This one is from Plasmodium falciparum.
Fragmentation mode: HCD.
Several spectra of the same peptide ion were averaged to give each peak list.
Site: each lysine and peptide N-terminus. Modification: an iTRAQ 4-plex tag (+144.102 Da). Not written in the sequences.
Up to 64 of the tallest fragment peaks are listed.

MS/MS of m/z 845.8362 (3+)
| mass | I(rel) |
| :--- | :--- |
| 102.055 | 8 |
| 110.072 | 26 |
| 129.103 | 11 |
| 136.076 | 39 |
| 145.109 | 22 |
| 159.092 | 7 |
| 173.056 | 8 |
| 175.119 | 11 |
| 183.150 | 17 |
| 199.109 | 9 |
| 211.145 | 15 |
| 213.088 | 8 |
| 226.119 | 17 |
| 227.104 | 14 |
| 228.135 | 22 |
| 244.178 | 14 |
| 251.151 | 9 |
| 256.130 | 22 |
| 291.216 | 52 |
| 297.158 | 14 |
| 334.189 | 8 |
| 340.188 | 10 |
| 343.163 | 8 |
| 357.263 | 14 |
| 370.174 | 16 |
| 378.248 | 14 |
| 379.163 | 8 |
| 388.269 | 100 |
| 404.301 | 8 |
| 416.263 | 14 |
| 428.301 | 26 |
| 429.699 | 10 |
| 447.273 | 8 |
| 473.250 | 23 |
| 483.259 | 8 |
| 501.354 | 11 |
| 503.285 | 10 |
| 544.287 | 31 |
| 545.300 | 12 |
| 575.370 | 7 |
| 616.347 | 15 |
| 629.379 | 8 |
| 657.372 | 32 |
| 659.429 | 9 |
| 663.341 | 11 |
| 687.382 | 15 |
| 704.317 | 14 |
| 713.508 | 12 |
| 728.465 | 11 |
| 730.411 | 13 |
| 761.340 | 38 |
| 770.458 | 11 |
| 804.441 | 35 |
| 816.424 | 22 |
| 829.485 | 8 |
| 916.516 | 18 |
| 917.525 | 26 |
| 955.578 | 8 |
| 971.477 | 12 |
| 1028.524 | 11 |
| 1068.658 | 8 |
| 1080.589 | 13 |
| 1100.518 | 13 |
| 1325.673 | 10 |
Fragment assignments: 291.216 (y1 +K), 388.269 (y2 +P), 501.354 (y3 +I), 713.508 (y5 +IV), 728.465 (y12^2), 244.178 (b1 +V), 357.263 (b2 +I), 428.301 (b3 +A), 575.370 (b4 +F), 804.441 (b6 +ND), 917.525 (b7 +I), 1080.589 (b8 +Y), 297.158 (int(PQA)), 334.189 (int(PVH)), 343.163 (int(NDI)), 447.273 (int(PVHI)), 659.429 (int(PVHIIV)), 110.072 (immonium H), 136.076 (immonium Y), 145.109 (intact tag)
Shortlist:
#1 VIAFNDIYPQAPVHIIVIPK [0.99]
PTMs: only the fixed ones | Chemical formula: C117[13C]6H195N27[15N]2O28 | Theoretical neutral mass: 2534.4868 Da | Order not shown by the fragments: N5-D6, P9-I15, I16-V17